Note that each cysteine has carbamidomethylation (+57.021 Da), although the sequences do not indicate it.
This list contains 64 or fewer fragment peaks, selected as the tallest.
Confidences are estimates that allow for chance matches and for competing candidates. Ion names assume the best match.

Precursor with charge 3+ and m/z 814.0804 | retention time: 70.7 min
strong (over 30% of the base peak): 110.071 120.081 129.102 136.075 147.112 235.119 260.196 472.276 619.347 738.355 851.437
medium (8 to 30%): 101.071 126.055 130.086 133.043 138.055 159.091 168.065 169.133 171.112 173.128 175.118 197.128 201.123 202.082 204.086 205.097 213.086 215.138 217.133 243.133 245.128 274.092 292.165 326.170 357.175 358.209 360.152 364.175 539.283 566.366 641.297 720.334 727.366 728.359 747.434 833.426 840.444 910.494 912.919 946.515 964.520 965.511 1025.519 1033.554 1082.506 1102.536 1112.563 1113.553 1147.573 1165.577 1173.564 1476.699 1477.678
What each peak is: imm Q (101.071) | imm H (110.071) | imm F (120.081) | y1-H2O (129.102) | y1-NH3 (130.086) | imm Y (136.075) | y1 (147.112) | internal-IS-CO (173.128) | internal-IS (201.123) | internal-SN (202.082) | internal-PD (213.086) | internal-PF-CO (217.133) | b2 (235.119) | internal-PF (245.128) | y2 (260.196) | internal-YK (292.165) | internal-PDI (326.170) | internal-IQD (357.175) | internal-PFI (358.209) | internal-FPD (360.152) | b3-H2O (364.175) | y4 (472.276) | y5 (619.347) | b6-H2O (720.334) | b6 (738.355) | y6 (747.434) | b7-H2O (833.426) | b7 (851.437) | y7 (910.494) | b8-H2O (946.515) | b8 (964.520) | y8 (1025.519) | b9-H2O (1033.554) | b18-NH3²⁺ (1082.506) | y9 (1112.563) | b19²⁺ (1147.573) | y12 (1476.699)
Proposed sequence: HPFIQDLISNYSDYKFPDIK (high)
Elemental formula: C115H166N26O33; Cleavages seen: 12 of 19; Organism: Homo sapiens; Neutral mass: 2439.219 Da

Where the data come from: Sample from Homo sapiens. Sample details: material: ejaculated spermatozoa. The digest was prepared with trypsin. MS/MS fragmentation: HCD.